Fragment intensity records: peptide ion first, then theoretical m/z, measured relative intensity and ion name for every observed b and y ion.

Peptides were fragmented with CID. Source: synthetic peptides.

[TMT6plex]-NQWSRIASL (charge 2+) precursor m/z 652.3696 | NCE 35
219.134: 11 [y2+]
344.213: 28 [b1+]
451.246: 83 [b5++]
472.272: 44 [b2+]
507.788: 39 [b6++]
543.306: 100 [b7++]
559.356: 11 [y5+]
586.822: 89 [b8++]
646.388: 11 [y6+]
658.351: 39 [b3+]
745.383: 22 [b4+]
832.468: 33 [y7+]
960.526: 28 [y8+]
1085.605: 6 [b7+]

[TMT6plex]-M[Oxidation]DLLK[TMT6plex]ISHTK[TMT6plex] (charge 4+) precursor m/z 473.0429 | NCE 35
307.695: 18 [y3++]
376.276: 36 [y1+]
466.646: 73 [y8+++]
477.323: 45 [y2+]
492.233: 36 [b2+]
504.989: 45 [y9+++]
538.333: 100 [b5++]
586.382: 9 [y6++]
594.875: 55 [b6++]
605.317: 18 [b3+]
614.382: 27 [y3+]
638.391: 73 [b7++]
701.414: 9 [y4+]

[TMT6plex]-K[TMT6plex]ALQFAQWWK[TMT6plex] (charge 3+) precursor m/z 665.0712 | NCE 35
294.218: 2 [b1++]
329.736: 4 [b2++]
374.721: 1 [y3++]
376.276: 19 [y1+]
386.278: 10 [b3++]
450.308: 23 [b4++]
523.842: 37 [b5++]
559.360: 31 [b6++]
562.355: 48 [y2+]
587.428: 2 [b1+]
623.390: 100 [b7++]
703.893: 2 [y9++]
716.429: 29 [b8++]
748.434: 32 [y3+]
771.549: 3 [b3+]
809.469: 7 [b9++]
876.493: 13 [y4+]
899.608: 5 [b4+]
947.530: 8 [y5+]
1046.676: 3 [b5+]
1094.599: 4 [y6+]
1117.713: 5 [b6+]
1222.657: 2 [y7+]
1245.772: 4 [b7+]

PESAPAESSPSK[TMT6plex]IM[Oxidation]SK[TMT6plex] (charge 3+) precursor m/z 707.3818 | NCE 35
227.103: 2 [b2+]
314.135: 2 [b3+]
362.217: 1 [y4++]
376.276: 1 [y1+]
385.172: 5 [b4+]
463.308: 1 [y2+]
540.846: 1 [y5++]
610.343: 2 [y3+]
632.889: 12 [y7++]
676.405: 9 [y8++]
682.304: 3 [b7+]
699.359: 1 [b12++]
719.921: 8 [y9++]
723.427: 2 [y4+]
755.901: 2 [b13++]
784.442: 8 [y10++]
819.960: 6 [y11++]
829.419: 1 [b14++]
856.368: 1 [b9+]
868.487: 100 [y12++]
872.935: 1 [b15++]
904.005: 7 [y13++]
947.521: 22 [y14++]
1012.043: 3 [y15++]

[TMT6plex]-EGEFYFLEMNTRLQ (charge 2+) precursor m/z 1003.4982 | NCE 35
359.213: 9 [b1+]
416.234: 3 [b2+]
502.763: 2 [y8++]
517.309: 4 [y4+]
545.277: 13 [b3+]
576.298: 2 [y9++]
631.352: 9 [y5+]
657.829: 2 [y10++]
692.345: 15 [b4+]
731.363: 3 [y11++]
762.393: 21 [y6+]
795.885: 4 [y12++]
824.395: 4 [y13++]
855.409: 25 [b5+]
873.922: 41 [b12++]
891.435: 11 [y7+]
930.464: 100 [b13++]
1115.561: 13 [b7+]
1151.588: 10 [y9+]
1244.604: 21 [b8+]
1314.651: 9 [y10+]
1375.644: 4 [b9+]
1461.719: 13 [y11+]
1489.687: 2 [b10+]
1590.735: 3 [b11+]
1647.784: 8 [y13+]
1859.920: 2 [b13+]

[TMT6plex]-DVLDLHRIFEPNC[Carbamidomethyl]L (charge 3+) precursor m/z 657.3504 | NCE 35
292.133: 4 [y2+]
345.197: 1 [b1+]
406.175: 1 [y3+]
461.763: 2 [b6++]
503.228: 21 [y4+]
539.814: 4 [b7++]
593.295: 2 [y9++]
596.356: 9 [b8++]
632.271: 4 [y5+]
649.837: 8 [y10++]
669.890: 25 [b9++]
672.377: 21 [b4+]
734.411: 100 [b10++]
779.339: 1 [y6+]
782.938: 2 [b11++]
785.461: 2 [b5+]
839.959: 35 [b12++]
919.975: 4 [b13++]
1048.524: 1 [y8+]

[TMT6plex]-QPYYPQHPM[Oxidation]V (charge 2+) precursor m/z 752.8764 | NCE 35
265.122: 2 [y2+]
358.229: 25 [b1+]
362.174: 52 [y3+]
362.676: 8 [y6++]
499.233: 6 [y4+]
572.293: 23 [b7++]
618.345: 9 [b3+]
620.819: 5 [b8++]
694.337: 24 [b9++]
724.345: 22 [y6+]
781.408: 38 [b4+]
878.461: 1 [b5+]
887.408: 4 [y7+]
1006.520: 29 [b6+]
1143.578: 100 [b7+]
1147.524: 37 [y9+]

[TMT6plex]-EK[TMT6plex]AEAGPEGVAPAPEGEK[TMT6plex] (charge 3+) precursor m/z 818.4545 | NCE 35
376.276: 4 [y1+]
394.721: 7 [y5++]
430.240: 1 [y6++]
458.779: 2 [b4++]
478.766: 5 [y7++]
494.297: 2 [b5++]
514.285: 4 [y8++]
522.808: 3 [b6++]
562.340: 8 [y3+]
571.335: 1 [b7++]
635.856: 13 [b8++]
664.367: 24 [b9++]
691.382: 3 [y4+]
705.377: 3 [y12++]
713.901: 48 [b10++]
716.471: 1 [b2+]
733.888: 1 [y13++]
749.419: 100 [b11++]
787.508: 3 [b3+]
788.435: 21 [y5+]
797.946: 5 [b12++]
833.928: 10 [y15++]
859.472: 4 [y6+]
916.550: 2 [b4+]
946.512: 2 [b15++]
956.525: 40 [y7+]
987.588: 2 [b5+]
1027.562: 10 [y8+]
1039.544: 1 [b17++]
1044.609: 2 [b6+]
1183.652: 2 [y10+]
1270.704: 1 [b8+]
1426.794: 2 [b10+]
1497.831: 4 [b11+]